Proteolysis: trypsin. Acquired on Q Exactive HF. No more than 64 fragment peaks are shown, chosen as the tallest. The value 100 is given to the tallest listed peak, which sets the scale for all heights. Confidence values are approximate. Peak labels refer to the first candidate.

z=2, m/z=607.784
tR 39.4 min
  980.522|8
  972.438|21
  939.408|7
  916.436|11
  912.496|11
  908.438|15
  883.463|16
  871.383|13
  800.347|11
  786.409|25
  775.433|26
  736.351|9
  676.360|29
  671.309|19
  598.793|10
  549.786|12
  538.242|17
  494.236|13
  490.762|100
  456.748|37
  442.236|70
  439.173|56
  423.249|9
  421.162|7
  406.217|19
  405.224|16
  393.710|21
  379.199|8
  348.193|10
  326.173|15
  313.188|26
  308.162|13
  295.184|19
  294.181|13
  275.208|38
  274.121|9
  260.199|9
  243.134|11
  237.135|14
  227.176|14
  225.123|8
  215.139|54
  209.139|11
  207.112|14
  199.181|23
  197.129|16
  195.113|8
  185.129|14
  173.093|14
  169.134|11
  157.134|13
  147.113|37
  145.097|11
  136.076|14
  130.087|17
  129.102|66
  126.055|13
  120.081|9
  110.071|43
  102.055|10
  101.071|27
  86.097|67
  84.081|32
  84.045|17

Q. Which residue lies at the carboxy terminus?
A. Lysine [K].

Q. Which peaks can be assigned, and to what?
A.
84.045 Imm-E-H2O
84.081 Imm-K-NH3
86.097 Imm-L/I
102.055 a_1
120.081 Imm-F
129.102 y_1-H2O
130.087 y_1-NH3
147.113 y_1
215.139 a_2
225.123 b_2-H2O
243.134 b_2
326.173 b_3-H2O
671.309 y_5
736.351 y_6-CH4SO
800.347 y_6
871.383 y_7
908.438 y_8-CH4SO
939.408 b_8
972.438 y_8

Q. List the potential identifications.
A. EITAETFM[Oxidation]EK
How sure: 99%
Alternatives: none

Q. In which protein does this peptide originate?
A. Growth arrest specific 2 (GAS2, A0AAA9TM87), residues 51 to 60.

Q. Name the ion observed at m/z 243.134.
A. m/z 243.134 is due to b_2, that is, the first 2 residues (EI), charge 1+.

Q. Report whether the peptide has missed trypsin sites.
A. Missed sites: 0.